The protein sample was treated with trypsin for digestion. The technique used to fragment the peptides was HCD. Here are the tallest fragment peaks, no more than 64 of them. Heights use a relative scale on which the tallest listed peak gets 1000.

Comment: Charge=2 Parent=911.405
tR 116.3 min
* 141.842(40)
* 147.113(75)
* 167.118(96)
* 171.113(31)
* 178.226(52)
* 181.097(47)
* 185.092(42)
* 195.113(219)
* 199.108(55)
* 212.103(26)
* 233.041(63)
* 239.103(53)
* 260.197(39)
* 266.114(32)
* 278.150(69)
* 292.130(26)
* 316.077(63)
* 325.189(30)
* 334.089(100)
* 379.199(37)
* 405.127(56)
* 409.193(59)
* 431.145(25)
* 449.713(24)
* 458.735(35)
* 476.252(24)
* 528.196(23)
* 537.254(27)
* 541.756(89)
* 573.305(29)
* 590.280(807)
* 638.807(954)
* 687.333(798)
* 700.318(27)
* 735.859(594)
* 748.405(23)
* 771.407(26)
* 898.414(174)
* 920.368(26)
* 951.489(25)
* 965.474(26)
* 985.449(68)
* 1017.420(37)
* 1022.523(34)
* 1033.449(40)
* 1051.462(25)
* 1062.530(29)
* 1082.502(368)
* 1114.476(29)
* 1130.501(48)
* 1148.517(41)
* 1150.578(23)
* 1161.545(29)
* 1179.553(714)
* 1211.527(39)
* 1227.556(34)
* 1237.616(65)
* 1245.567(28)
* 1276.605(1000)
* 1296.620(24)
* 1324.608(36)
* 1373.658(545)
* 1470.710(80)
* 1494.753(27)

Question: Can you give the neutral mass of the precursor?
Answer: The calculation (m/z − 1.00728) × 2 returns 1820.795 Da.

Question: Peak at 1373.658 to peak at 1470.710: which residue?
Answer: A difference of 97.052 is observed; it matches proline (P), residue mass 97.053.

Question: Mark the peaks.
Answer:
147.113: y1+
260.197: y2+
409.193: y3+
537.254: y4+
700.318: y5+
898.414: y7+
985.449: y8+
1082.502: y9+
541.756: y9++
1179.553: y10+
590.280: y10++
1276.605: y11+
638.807: y11++
1373.658: y12+
687.333: y12++
1470.710: y13+
735.859: y13++
1161.545: y10-H2O+
233.041: b2-H2O+
334.089: b3-H2O+
431.145: b4-H2O+
528.196: b5-H2O+
167.118: internal-PP-CO
171.113: internal-TP-CO
181.097: internal-TP-H2O
185.092: internal-PS
195.113: internal-PP
199.108: internal-TP
292.130: internal-YQ
379.199: internal-PPPS
476.252: internal-PPPPS
573.305: internal-PPPPPS

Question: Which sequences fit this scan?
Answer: C[Methylthio]TTPPPPPSPTYQC[Methylthio]LK
Match probability: 0.99
Other candidates: none close